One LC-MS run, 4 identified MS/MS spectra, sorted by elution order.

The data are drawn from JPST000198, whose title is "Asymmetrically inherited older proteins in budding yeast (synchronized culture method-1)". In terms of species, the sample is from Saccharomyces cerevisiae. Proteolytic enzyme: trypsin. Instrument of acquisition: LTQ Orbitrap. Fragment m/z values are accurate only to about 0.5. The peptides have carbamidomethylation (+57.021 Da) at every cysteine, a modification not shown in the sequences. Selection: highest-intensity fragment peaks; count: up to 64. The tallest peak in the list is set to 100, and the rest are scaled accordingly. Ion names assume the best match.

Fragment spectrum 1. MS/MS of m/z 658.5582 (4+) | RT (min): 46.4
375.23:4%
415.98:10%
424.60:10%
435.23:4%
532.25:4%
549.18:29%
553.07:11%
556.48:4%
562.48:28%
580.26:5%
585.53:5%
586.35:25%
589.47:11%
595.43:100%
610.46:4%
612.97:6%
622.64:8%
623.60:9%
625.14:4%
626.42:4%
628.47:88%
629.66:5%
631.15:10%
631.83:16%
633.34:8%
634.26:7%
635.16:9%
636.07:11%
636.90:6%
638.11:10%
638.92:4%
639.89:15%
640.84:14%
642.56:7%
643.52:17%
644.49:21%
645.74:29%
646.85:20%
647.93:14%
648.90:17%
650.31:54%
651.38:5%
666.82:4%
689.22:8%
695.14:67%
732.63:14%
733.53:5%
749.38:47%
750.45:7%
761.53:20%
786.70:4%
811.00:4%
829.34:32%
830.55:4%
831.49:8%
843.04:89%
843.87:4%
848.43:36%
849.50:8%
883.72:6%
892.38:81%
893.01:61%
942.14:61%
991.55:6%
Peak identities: 435.23 is y3; 549.18 is y4; 650.31 is y5; 749.38 is y6; 375.23 is y6^2; 848.43 is y7; 761.53 is b13^2; 843.04 is b14^2; 562.48 is b14^3; 892.38 is b15^2; 942.14 is b16^2; 628.47 is b16^3; 991.55 is b17^2; 829.34 is b21^3; 532.25 is y4-17; 595.43 is b10^2 or b15^3; 695.14 is b18^3 or b12-18^2; 831.49 is y7-17 or a7; 651.38 is y5+i; 750.45 is y6+i; 849.50 is y7+i
Matches:
1. HKPVYHPSQDCGDYVVVTNCQK (prob. 98%)

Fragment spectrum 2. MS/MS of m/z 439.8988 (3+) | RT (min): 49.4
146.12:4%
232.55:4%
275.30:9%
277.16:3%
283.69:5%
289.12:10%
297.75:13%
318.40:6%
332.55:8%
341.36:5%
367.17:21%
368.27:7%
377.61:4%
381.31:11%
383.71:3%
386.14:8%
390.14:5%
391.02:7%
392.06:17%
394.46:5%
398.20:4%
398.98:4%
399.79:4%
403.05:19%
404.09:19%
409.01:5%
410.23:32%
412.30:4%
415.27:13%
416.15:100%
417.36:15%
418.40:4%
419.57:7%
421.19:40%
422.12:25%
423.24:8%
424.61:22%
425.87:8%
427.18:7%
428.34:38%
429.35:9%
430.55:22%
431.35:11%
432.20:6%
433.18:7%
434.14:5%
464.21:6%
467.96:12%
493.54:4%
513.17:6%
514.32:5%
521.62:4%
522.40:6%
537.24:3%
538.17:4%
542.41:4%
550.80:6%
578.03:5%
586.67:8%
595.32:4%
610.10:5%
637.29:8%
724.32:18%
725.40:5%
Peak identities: 637.29 is y5; 724.32 is y6; 595.32 is y10^2; 367.17 is b3; 297.75 is b5^2; 410.23 is y7-18^2; 368.27 is b3+i; 725.40 is y6+i
Matches:
1. KTHNLSDVFEK (prob. 95%)

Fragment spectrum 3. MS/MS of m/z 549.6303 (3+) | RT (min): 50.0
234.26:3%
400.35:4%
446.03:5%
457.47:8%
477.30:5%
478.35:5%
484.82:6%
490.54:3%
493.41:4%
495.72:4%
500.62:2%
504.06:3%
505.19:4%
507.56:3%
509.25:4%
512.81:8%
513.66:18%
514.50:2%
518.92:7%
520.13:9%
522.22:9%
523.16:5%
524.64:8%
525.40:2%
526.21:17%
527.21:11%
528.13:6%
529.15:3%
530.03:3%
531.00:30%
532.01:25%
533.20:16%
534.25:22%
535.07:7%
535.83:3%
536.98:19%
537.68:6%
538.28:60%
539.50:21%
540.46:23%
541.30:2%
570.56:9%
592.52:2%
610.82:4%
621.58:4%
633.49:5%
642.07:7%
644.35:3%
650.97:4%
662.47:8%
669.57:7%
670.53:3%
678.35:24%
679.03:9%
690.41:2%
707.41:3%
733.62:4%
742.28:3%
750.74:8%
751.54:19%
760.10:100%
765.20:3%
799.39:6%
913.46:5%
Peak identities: 234.26 is y2; 662.47 is y6; 799.39 is y7; 400.35 is y7^2; 913.46 is y8; 513.66 is y9^2; 570.56 is y10^2; 678.35 is y12^2; 760.10 is y13^2; 707.41 is b12^2; 644.35 is y6-18
Matches:
1. KYSEIINHESVISK (prob. 99%)

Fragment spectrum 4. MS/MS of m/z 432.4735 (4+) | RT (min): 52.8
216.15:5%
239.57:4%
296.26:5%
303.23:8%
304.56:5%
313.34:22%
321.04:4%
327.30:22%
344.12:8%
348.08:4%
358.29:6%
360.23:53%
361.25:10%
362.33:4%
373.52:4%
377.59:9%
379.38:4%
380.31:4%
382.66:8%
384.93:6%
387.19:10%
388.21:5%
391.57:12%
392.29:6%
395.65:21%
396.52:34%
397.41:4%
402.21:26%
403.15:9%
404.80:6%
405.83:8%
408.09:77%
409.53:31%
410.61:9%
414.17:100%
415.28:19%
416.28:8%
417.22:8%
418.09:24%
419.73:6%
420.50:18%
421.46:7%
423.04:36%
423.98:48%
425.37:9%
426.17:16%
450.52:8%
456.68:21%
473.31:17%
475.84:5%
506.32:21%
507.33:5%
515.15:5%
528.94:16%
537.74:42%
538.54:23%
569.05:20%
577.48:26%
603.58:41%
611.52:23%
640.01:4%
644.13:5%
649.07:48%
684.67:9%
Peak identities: 303.23 is y2; 360.23 is y3; 409.53 is y7^2; 473.31 is y8^2; 537.74 is y9^2; 611.52 is y10^2; 408.09 is y10^3; 506.32 is b5; 327.30 is b6^2; 391.57 is b7^2; 569.05 is b10^2; 649.07 is b11^2; 684.67 is b12^2; 417.22 is b4-18; 361.25 is y3+i; 507.33 is b5+i
Matches:
1. AHLLAFEKPECAGQR (prob. 99%)